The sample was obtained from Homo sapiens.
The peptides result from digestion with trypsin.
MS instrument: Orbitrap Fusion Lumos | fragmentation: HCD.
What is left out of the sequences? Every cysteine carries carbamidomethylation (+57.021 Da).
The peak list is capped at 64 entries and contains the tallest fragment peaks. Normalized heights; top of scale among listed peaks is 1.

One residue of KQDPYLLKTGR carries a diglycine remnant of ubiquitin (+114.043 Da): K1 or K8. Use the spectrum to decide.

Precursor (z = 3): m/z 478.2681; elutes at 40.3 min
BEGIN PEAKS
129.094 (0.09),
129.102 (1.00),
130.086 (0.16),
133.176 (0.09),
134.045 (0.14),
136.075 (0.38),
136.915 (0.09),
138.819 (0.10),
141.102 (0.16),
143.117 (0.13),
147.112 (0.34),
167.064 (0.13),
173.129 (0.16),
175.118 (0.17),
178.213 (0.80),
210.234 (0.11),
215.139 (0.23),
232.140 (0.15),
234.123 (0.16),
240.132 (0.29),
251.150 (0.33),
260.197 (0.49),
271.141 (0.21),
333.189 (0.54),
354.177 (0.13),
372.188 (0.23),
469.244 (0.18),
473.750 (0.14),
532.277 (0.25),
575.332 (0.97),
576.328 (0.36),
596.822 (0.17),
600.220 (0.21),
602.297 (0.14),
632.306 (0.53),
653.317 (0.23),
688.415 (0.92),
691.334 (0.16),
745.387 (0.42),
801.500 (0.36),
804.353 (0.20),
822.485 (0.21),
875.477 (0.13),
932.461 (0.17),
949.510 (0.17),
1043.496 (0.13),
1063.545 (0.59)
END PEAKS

The site turns out to be K8: KQDPYLLK(gg)TGR. There is a fit between y4 at 575.332, b5 at 632.306 and y5 at 688.415 and K8, and none between y4 at 575.332, b5 at 632.306 and y5 at 688.415 and K1.

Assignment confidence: 0.99
Annotation:
175.118 → y1
232.140 → y2
333.189 → y3
575.332 → y4
688.415 → y5
801.500 → y6
372.188 → b3
469.244 → b4
632.306 → b5
745.387 → b6
240.132 → b2-NH3
354.177 → b3-H2O
136.075 → Imm-Y